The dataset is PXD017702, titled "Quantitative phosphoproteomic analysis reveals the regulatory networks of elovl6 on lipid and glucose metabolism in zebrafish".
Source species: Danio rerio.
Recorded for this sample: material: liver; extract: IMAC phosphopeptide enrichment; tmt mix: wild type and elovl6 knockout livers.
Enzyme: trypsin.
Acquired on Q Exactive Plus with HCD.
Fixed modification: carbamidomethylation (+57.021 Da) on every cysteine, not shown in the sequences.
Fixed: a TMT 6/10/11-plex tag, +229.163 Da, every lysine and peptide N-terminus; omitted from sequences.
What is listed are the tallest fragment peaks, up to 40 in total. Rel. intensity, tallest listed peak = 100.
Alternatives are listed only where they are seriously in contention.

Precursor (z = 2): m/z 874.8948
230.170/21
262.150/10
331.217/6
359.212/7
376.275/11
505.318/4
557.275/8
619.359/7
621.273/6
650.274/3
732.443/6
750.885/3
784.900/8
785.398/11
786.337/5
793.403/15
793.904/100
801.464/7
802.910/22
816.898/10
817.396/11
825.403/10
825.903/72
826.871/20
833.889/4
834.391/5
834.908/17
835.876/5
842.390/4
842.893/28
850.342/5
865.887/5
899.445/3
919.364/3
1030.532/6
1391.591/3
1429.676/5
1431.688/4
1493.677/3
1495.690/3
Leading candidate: EM[+15.9949]DNDS[+79.9663]INEK
Confidence in the match: very strong
Mods: oxidation on M2 and phosphorylation on S6
Calculated monoisotopic mass: 1747.7741 Da
Protein: Caveolin (cav1, Q6YLH9)
Taxon: Danio rerio
Observed mass: 1747.775 Da
Fragment matches: precursor-98^2 825.90 | precursor-64^2 842.89 | whole tag 230.17 | y1 376.28 | b3-64 557.28 | y5-98 801.46 | b1 359.21 | y3 619.36 | y4 732.44 | a1 331.22 | b3 621.27 | y7-98 1030.53 | precursor-18^2 865.89 | b5 850.34 | y2 505.32 | b6-98 919.36 | y5 899.45